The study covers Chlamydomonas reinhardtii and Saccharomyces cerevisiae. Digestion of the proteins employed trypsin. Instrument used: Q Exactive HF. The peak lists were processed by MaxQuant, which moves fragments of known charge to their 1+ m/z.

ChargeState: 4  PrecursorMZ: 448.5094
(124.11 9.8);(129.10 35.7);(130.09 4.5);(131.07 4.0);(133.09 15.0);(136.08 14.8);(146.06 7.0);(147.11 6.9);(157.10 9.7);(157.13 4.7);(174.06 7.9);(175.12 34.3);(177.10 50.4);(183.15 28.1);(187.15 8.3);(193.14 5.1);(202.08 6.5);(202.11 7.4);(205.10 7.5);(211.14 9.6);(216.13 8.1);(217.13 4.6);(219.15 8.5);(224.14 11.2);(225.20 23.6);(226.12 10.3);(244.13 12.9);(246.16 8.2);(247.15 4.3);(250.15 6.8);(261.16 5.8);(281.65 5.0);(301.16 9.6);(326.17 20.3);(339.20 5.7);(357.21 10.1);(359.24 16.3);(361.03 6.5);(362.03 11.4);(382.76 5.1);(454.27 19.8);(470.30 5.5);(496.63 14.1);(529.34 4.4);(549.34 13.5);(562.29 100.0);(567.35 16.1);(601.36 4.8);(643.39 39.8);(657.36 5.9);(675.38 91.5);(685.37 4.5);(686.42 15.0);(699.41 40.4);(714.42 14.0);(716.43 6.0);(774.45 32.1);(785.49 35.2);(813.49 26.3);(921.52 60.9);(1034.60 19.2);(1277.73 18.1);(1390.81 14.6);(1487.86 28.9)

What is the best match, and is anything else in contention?
VGFPLDKIFVIDGSKR
Probability: 0.99

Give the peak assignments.
| m/z | ion |
|---|---|
| 175.12 | y1+ |
| 224.14 | y4++ |
| 562.29 | y5+ |
| 281.65 | y5++ |
| 675.38 | y6+ |
| 774.45 | y7+ |
| 921.52 | y8+ |
| 1034.60 | y9+ |
| 1277.73 | y11+ |
| 1390.81 | y12+ |
| 1487.86 | y13+ |
| 496.63 | y13+++ |
| 157.10 | b2+ |
| 657.36 | y6-H2O+ |
| 129.10 | a2+ |
| 177.10 | int. GF-CO |
| 183.15 | int. PL-CO |
| 205.10 | int. GF |
| 211.14 | int. PL |
| 219.15 | int. FV-CO |
| 244.13 | int. DK |
| 247.15 | int. FV |
| 261.16 | int. IF |
| 326.17 | int. PLD |
| 357.21 | int. LDK |
| 454.27 | int. PLDK |
| 470.30 | int. LDKI |
| 567.35 | int. PLDKI |
| 714.42 | int. PLDKIF |

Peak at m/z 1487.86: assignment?
The ion at m/z 1487.86 is y13+, corresponding to the last 13 residues (PLDKIFVIDGSKR), charge 1+.

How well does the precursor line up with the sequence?
The error is -0.3 ppm, given a calculated m/z of 448.5095.